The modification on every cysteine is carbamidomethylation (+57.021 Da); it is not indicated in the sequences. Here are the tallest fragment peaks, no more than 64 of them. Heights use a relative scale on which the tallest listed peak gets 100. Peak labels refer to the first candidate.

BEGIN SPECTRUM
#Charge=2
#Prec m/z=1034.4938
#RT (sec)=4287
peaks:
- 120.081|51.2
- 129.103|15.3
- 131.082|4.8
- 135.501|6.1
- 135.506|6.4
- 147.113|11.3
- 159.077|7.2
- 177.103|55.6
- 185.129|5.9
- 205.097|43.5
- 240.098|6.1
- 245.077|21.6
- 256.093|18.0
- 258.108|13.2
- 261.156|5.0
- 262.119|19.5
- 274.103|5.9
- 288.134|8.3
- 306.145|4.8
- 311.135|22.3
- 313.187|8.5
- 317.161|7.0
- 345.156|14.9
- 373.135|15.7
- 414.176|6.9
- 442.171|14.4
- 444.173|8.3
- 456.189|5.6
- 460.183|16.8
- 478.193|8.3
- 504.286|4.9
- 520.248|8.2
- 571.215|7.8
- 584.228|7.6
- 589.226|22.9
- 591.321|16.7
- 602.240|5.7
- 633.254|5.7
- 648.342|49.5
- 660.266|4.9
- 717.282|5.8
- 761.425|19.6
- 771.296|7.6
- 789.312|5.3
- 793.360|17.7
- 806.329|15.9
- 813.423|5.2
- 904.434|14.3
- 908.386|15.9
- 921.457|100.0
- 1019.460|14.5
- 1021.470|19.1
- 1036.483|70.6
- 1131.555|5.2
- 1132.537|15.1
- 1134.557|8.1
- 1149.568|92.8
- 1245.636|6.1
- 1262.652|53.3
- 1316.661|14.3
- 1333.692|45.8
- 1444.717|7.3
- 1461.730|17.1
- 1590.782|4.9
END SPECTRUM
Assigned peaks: 120.081: immonium F, 129.103: y1-H2O, 131.082: internal-GT-CO, 147.113: y1, 159.077: internal-GT, 177.103: a2, 185.129: internal-AI, 205.097: b2, 240.098: internal-EQ-H2O, 245.077: internal-DE, 256.093: internal-GTD-H2O, 258.108: internal-EQ, 261.156: y2, 262.119: b3, 274.103: internal-GTD, 288.134: internal-FGT-H2O, 306.145: internal-FGT, 313.187: internal-QAI, 345.156: b4-H2O, 373.135: internal-DEQ, 444.173: internal-DEQA, 460.183: b5-H2O, 478.193: b5, 504.286: y4, 589.226: b6-H2O, 591.321: y5, 648.342: y6, 717.282: b7-H2O, 761.425: y7, 789.312: b8-NH3, 806.329: b8, 921.457: y8, 1019.460: y9-NH3, 1036.483: y9, 1131.555: y10-H2O, 1132.537: y10-NH3, 1149.568: y10, 1245.636: y11-NH3, 1262.652: y11, 1316.661: y12-NH3, 1333.692: y12, 1444.717: y13-NH3, 1590.782: y14
Shortlist:
- GFGTDEQAIIDCLGSRSNK (prob. 99%)
Backbone bonds with an ion: 14 of 18 | Organism: Mus musculus | Neutral mass: 2066.973 Da

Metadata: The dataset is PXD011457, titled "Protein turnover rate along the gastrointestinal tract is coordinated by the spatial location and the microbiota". The analysed material came from Mus musculus. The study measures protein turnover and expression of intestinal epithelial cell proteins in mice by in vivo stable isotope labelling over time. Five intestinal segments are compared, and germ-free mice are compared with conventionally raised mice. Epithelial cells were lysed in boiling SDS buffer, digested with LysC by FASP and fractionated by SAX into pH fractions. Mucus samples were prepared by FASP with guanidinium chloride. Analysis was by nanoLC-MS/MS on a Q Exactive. Precursors were fragmented using HCD.